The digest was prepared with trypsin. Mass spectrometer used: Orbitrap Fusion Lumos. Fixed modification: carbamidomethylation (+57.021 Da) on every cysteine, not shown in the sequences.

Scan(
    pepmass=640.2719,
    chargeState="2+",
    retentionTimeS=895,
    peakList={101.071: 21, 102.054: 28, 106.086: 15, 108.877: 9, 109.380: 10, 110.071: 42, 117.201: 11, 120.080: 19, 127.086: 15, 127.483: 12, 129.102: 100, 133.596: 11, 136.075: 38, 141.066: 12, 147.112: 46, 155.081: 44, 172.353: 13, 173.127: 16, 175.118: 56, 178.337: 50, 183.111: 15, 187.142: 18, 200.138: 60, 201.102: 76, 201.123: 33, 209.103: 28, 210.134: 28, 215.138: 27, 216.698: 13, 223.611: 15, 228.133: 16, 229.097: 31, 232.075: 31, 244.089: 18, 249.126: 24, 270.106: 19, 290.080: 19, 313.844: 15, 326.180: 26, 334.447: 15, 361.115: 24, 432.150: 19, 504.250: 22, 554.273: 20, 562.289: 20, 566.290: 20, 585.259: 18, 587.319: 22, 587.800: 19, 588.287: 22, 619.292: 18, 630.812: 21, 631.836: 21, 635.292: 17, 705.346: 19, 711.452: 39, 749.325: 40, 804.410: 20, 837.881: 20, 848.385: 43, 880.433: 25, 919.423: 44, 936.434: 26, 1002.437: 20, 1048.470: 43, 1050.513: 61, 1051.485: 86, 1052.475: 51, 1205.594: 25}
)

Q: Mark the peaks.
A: [(175.118, "y(1)"), (749.325, "y(6)"), (848.385, "y(7)"), (919.423, "y(8)"), (1048.470, "y(9)"), (232.075, "b(2)"), (361.115, "b(3)"), (432.150, "b(4)"), (102.054, "immonium E")]

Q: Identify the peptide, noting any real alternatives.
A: ACEAVDECIGR (confidence 0.99)

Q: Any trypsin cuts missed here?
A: Zero.